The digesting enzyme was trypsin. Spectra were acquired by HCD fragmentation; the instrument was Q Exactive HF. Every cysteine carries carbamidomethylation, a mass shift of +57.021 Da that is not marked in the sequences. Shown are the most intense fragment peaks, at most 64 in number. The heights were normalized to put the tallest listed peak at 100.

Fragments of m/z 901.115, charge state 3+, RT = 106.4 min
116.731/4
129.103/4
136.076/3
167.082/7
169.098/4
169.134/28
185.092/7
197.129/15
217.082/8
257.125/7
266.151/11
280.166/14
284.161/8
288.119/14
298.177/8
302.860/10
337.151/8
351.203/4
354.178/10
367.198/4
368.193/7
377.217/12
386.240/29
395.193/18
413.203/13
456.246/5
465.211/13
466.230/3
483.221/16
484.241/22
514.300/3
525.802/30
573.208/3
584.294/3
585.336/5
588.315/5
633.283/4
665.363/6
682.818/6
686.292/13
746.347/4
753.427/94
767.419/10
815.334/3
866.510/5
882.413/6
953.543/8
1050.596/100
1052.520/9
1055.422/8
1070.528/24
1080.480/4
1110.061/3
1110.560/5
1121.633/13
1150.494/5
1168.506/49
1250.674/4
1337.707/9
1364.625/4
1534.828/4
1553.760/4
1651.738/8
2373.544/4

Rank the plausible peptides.
EPQQPPS(+79.97)PGGLPVSEAPSLPAAQPAAK
Estimated confidence: confident, 99%

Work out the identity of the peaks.
386.240 → y4
514.300 → y5
585.336 → y6
753.427 → y8
377.217 → y8^2
866.510 → y9
953.543 → y10
1050.596 → y11
525.802 → y11^2
1121.633 → y12
1250.674 → y13
1337.707 → y14
767.419 → y16^2
1110.061 → y23^2
483.221 → b4
1055.422 → b10
1168.506 → b11
1364.625 → b13
1651.738 → b16
129.103 → y1-18
1052.520 → y22-18^2
337.151 → b3-18
465.211 → b4-18
746.347 → b7-98
1070.528 → b11-98
1150.494 → b11-18
1553.760 → b16-98
167.082 → internal PS-18
169.098 → internal AP
169.134 → internal PV-28
185.092 → internal PS
197.129 → internal PV
217.082 → internal SE
257.125 → internal QQ
266.151 → internal PVS-18
280.166 → internal PSL-18
284.161 → internal PVS
288.119 → internal SEA
298.177 → internal PSL
354.178 → internal PQQ
368.193 → internal PAAQ
413.203 → internal PVSE
484.241 → internal PVSEA
573.208 → internal PPS(+79.97)PGG
1110.560 → y23^2+i

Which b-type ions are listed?
b4, b10, b11, b13 and b16.

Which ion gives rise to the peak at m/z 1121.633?
Peak m/z 1121.633 -> y12: the last 12 residues (APSLPAAQPAAK), charge 1+.